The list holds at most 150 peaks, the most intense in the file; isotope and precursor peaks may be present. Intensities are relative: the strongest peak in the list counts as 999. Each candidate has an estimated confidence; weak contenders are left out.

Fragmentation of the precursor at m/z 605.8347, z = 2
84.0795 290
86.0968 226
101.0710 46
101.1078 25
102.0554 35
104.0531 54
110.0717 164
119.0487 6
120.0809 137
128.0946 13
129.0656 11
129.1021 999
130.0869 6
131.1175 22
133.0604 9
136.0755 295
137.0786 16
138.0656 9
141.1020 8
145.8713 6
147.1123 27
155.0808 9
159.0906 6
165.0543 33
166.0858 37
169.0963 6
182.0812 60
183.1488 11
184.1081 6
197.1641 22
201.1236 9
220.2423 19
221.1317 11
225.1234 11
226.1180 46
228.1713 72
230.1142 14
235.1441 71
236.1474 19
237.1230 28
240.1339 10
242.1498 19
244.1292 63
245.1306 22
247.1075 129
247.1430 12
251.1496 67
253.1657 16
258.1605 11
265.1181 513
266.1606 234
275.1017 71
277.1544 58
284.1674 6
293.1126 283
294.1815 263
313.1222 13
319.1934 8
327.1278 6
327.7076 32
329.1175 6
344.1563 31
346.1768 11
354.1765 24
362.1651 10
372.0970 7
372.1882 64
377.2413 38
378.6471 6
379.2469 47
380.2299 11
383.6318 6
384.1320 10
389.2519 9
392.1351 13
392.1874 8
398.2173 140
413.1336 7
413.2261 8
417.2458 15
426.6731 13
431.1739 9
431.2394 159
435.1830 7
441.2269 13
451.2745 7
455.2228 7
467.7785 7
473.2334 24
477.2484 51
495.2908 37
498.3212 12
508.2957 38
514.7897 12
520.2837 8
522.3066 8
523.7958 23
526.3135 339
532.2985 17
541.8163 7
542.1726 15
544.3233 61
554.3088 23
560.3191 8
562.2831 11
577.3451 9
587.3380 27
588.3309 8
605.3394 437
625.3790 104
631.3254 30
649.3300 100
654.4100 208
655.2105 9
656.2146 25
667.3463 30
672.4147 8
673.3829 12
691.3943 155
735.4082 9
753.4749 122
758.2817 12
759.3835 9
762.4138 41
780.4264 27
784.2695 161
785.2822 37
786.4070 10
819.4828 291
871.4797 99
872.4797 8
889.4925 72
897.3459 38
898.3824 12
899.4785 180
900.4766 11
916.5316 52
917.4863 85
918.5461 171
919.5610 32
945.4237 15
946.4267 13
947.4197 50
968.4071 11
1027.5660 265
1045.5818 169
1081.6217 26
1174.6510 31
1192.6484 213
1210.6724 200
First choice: EYVKFLHKF
Match confidence: very strong
Calculated monoisotopic mass: 1209.6546 Da
Intensity explained: 53%
Bond coverage: 8 of 8
From protein: Zinc finger protein 506 (ZNF506, Q5JVG8)
Taxon: Homo sapiens
Ions assigned:
84.0795: imm(K-NH3)
86.0968: imm(L/I)
101.1078: imm(K)
102.0554: a(1)
110.0717: imm(H)
120.0809: imm(F)
136.0755: imm(Y)
137.0786: imm(Y) M+1
166.0858: y(1)
228.1713: int. VK
251.1496: int. LH
265.1181: a(2)
266.1606: int. HK
275.1017: b(2)-H2O
277.1544: y(2)-NH3
293.1126: b(2)
294.1815: y(2)
379.2469: int. LHK
389.2519: int. KFL
398.2173: int. FLH
413.2261: y(3)-H2O
431.2394: y(3)
526.3135: y(4)-H2O
544.3233: y(4)
649.3300: b(5)-H2O
667.3463: b(5)
691.3943: y(5)
762.4138: b(6)-H2O
780.4264: b(6)
819.4828: y(6)
889.4925: a(7)
899.4785: b(7)-H2O
900.4766: b(7)-H2O M+1
917.4863: b(7)
918.5461: y(7)
1027.5660: b(8)-H2O
1045.5818: b(8)
1081.6217: y(8)

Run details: The origin of the sample is Homo sapiens. The sample: extract: MHC class I immunoprecipitated peptides. Take into account that no protease digestion was applied to these peptides. Which instrument? orbitrap.